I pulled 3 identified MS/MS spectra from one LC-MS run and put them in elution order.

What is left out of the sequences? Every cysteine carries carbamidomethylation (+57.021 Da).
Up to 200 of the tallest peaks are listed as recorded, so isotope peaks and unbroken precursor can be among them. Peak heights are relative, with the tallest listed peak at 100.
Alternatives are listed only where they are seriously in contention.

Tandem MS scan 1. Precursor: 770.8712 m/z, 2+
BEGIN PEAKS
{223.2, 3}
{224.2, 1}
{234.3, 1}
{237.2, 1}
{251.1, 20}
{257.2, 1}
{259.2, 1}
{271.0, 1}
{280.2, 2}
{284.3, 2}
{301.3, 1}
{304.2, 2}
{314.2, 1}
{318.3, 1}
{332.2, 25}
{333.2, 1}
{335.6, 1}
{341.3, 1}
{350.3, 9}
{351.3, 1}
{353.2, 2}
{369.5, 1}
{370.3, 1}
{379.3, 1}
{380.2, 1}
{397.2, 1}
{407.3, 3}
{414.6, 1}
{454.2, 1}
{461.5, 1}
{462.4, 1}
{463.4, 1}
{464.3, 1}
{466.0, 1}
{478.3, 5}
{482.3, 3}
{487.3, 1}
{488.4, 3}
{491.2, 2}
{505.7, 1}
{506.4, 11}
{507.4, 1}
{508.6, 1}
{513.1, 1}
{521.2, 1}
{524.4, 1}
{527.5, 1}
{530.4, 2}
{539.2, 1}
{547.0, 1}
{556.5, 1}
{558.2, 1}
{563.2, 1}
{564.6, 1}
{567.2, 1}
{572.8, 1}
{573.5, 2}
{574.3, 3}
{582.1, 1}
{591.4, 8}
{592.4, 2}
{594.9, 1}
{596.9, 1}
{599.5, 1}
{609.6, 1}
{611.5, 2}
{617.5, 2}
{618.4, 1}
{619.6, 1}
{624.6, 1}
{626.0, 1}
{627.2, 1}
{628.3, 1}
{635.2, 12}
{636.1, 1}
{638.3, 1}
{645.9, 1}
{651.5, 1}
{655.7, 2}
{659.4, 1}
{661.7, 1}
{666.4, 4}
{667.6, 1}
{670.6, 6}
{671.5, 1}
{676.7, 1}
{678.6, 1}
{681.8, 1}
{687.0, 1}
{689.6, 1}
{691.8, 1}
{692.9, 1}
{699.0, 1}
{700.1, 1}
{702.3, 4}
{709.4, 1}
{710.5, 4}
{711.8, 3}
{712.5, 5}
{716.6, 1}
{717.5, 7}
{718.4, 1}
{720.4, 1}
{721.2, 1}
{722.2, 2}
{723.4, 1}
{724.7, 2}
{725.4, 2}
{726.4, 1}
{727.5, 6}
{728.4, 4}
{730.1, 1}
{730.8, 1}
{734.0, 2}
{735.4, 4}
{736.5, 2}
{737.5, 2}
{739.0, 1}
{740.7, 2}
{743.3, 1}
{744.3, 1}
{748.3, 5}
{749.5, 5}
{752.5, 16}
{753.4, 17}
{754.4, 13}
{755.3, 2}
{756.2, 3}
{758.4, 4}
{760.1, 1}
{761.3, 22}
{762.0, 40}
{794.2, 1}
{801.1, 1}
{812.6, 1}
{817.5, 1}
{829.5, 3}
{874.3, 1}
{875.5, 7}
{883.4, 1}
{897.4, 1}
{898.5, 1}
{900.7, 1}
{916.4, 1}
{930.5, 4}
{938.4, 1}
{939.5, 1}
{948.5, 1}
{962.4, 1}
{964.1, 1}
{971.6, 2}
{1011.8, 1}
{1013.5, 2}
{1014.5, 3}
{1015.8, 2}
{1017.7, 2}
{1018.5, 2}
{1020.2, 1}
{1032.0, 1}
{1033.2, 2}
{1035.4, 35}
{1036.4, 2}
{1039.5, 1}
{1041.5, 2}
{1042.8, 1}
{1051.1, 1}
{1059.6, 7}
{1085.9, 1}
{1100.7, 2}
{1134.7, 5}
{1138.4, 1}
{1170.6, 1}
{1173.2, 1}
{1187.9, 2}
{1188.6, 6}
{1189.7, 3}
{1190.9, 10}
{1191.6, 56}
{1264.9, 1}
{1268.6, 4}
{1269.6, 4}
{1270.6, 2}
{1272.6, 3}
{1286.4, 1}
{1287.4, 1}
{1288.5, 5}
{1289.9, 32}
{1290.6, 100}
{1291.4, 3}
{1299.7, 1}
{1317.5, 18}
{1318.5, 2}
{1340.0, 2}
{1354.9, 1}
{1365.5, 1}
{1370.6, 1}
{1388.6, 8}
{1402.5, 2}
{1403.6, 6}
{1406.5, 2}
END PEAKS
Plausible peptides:
1. HLVGVCYTEEEAK(+6): 99%
Bonds covered: 12 of 12
From protein: Cytochrome c1, heme protein, mitochondrial (Cyc1, Q9D0M3)
Position in protein: 134-146
Observed mass: 1539.728 Da
Matched peaks: 1290.6 = y11, 1191.6 = y10, 762.0 = p-H2O^2, 1035.4 = y8, 332.2 = b3-H2O, 251.1 = b2, 1317.5 = b11, 506.4 = b5, 350.3 = b3, 1388.6 = b12, 875.5 = y7, 1059.6 = b9, 1188.6 = b10, 478.3 = a5, 712.5 = y6, 666.4 = b6, 702.3 = y12^2, 930.5 = b8, 1291.4 = y11 M+1, 1189.7 = b10 M+1, 829.5 = b7, 1272.6 = y11-H2O, 482.3 = y4, 223.2 = a2, 488.4 = b5-H2O, 407.3 = b4, 611.5 = y5, 1018.5 = y8-NH3, 1036.4 = y8 M+1, 1318.5 = b11 M+1, 507.4 = b5 M+1, 667.6 = b6 M+1, 351.3 = b3 M+1

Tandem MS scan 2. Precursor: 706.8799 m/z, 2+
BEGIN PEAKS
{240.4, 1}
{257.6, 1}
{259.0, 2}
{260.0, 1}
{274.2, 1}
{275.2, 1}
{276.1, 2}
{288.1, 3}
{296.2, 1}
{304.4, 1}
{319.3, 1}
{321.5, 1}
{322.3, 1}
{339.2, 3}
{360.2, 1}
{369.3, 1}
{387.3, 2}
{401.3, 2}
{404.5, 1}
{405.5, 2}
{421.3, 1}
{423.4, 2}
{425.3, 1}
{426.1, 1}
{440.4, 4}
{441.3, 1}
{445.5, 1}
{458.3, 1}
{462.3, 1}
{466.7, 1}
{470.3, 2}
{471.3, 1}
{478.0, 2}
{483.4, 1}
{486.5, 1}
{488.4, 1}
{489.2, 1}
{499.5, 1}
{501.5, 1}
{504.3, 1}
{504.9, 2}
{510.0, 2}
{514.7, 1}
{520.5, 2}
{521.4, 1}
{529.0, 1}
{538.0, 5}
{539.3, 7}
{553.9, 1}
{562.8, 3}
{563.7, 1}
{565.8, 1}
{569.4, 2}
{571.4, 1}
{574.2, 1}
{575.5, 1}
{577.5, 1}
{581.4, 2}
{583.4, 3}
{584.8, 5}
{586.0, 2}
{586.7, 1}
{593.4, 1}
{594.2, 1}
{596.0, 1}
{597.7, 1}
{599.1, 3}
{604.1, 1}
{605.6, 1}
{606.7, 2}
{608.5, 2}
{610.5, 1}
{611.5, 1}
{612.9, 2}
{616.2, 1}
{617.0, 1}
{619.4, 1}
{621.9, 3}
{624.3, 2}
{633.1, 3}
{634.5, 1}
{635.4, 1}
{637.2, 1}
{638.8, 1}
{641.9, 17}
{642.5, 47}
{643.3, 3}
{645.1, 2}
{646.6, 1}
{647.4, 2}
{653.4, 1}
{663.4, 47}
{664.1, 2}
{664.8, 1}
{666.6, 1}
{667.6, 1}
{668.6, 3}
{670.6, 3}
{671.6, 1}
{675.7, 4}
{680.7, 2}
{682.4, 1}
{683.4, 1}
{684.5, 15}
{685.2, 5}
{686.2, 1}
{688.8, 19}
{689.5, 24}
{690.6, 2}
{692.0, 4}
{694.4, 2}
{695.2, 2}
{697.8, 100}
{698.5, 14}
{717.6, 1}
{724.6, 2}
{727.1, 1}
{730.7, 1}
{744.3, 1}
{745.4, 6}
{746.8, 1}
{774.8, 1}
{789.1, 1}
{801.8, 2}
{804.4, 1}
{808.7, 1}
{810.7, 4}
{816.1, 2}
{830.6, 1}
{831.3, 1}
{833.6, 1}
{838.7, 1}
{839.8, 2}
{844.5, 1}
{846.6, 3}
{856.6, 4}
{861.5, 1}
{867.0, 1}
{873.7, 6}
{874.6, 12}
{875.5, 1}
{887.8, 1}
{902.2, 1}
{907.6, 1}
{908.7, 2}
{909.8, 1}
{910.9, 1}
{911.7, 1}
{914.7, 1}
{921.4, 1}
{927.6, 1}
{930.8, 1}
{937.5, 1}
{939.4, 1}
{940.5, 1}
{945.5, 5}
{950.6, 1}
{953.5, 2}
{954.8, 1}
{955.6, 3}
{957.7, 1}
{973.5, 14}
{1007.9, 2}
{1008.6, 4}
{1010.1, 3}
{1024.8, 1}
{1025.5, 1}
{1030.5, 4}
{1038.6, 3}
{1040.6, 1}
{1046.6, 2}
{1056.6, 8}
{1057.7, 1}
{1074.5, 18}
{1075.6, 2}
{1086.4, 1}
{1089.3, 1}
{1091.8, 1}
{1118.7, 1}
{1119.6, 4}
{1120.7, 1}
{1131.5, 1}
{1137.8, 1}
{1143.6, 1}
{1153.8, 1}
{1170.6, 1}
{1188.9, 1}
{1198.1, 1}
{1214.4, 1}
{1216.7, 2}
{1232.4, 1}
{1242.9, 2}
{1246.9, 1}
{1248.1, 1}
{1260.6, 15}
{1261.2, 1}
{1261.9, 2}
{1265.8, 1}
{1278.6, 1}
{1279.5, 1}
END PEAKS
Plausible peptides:
1. ELR(+6)PNEEVTWK(+6): 99%
Bonds covered: 7 of 10
From protein: NADH dehydrogenase [ubiquinone] 1 beta subcomplex subunit 1 (Ndufb1, P0DN34)
Position in protein: 47-57
Observed mass: 1411.745 Da
Matched peaks: 697.8 = p-H2O^2, 642.5 = y10^2, 1074.5 = b9, 1260.6 = b10, 973.5 = b8, 874.6 = b7, 1056.6 = b9-H2O, 539.3 = y4, 745.4 = b6, 945.5 = a8, 1008.6 = y8, 856.6 = b7-H2O, 440.4 = y3, 339.2 = y2, 955.6 = b8-H2O, 504.9 = y8^2, 405.5 = b3, 1075.6 = b9 M+1, 1057.7 = b9-H2O M+1, 441.3 = y3 M+1, 875.5 = b7 M+1

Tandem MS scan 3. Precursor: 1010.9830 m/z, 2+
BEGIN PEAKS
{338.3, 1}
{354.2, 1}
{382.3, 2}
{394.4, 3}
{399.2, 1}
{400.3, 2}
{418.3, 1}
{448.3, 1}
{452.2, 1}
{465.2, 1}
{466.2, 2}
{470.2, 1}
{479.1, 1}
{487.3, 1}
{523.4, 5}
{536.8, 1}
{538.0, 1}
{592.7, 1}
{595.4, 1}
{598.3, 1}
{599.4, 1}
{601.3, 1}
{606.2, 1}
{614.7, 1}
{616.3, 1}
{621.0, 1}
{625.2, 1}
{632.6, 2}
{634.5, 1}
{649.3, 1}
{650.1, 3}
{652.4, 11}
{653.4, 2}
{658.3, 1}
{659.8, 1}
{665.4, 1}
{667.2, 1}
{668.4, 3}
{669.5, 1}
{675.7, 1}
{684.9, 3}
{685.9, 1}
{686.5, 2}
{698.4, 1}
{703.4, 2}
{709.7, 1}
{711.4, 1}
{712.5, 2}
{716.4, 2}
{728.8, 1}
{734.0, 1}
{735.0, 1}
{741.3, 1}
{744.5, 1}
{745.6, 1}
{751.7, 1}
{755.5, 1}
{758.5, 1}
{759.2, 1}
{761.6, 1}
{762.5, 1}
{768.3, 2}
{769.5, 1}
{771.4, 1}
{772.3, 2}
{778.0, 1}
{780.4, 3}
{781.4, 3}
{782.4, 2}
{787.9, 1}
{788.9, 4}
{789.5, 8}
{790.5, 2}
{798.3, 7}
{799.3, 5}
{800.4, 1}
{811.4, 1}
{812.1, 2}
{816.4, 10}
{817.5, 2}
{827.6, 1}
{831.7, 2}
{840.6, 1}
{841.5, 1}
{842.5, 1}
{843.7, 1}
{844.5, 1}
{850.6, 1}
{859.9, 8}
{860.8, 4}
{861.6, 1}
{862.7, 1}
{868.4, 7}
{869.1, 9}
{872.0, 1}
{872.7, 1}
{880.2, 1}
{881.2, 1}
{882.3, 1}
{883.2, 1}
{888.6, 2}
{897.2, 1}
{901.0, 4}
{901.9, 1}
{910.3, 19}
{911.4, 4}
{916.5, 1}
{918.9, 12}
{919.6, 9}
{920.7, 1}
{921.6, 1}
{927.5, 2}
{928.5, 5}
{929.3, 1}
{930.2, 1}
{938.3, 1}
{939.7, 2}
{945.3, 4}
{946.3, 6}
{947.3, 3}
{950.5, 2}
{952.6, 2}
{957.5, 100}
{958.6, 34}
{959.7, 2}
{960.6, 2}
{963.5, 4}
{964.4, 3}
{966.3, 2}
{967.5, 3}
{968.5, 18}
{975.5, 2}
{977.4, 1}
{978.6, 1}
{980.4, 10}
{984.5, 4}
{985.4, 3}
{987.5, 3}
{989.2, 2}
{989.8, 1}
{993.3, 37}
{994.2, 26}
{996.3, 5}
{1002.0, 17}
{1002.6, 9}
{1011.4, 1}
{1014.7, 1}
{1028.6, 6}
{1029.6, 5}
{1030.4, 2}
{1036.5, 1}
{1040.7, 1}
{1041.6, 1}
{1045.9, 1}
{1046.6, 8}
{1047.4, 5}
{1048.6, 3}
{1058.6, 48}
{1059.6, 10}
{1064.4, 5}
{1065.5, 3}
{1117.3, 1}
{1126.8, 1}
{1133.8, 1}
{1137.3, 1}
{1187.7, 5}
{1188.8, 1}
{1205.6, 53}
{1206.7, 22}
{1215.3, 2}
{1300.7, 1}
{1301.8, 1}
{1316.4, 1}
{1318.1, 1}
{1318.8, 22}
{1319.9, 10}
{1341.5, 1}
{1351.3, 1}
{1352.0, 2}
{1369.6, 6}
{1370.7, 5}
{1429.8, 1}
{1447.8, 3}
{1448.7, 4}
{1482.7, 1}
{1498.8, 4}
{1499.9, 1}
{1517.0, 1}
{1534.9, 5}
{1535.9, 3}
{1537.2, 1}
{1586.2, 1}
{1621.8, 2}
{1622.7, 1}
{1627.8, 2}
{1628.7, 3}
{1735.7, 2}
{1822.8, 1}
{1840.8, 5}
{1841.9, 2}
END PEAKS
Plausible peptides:
1. SPTNSSEIFTPAHEENVR(+6): 99%
Bonds covered: 14 of 17
From protein: Mapk-regulated corepressor-interacting protein 1 (Mcrip1, Q3UGS4)
Position in protein: 21-38
Observed mass: 2019.951 Da
Matched peaks: 957.5 = y8, 1205.6 = y10, 1058.6 = y9, 958.6 = y8 M+1, 1318.8 = y11, 1206.7 = y10 M+1, 910.3 = y16-H2O^2, 1002.0 = p-H2O^2, 918.9 = y16^2, 652.4 = y5, 1059.6 = y9 M+1, 816.4 = b8, 1319.9 = y11 M+1, 859.9 = y15-H2O^2 or y15-NH3^2, 789.5 = y6, 1046.6 = b10-H2O, 1369.6 = b13, 523.4 = y4, 1370.7 = b13 M+1, 1187.7 = y10-H2O, 1840.8 = b17, 1534.9 = y13, 1064.4 = b10, 963.5 = b9, 1498.8 = b14, 1448.7 = y12 M+1, 967.5 = y17^2, 1447.8 = y12, 1535.9 = y13 M+1, 964.4 = b9 M+1, 394.4 = y3, 1628.7 = b15 M+1, 1065.5 = b10 M+1, 790.5 = y6 M+1, 1621.8 = y14, 1841.9 = b17 M+1, 1627.8 = b15, 400.3 = b4, 703.4 = b7, 817.5 = b8 M+1, 382.3 = b4-H2O, 653.4 = y5 M+1, 1188.8 = y10-H2O M+1, 1622.7 = y14 M+1, 1499.9 = b14 M+1

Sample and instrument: The sample analysed here came from Mus musculus. The protein sample was treated with trypsin for digestion. The measurements were made on LTQ Orbitrap. Fragment m/z values are accurate only to about 0.5.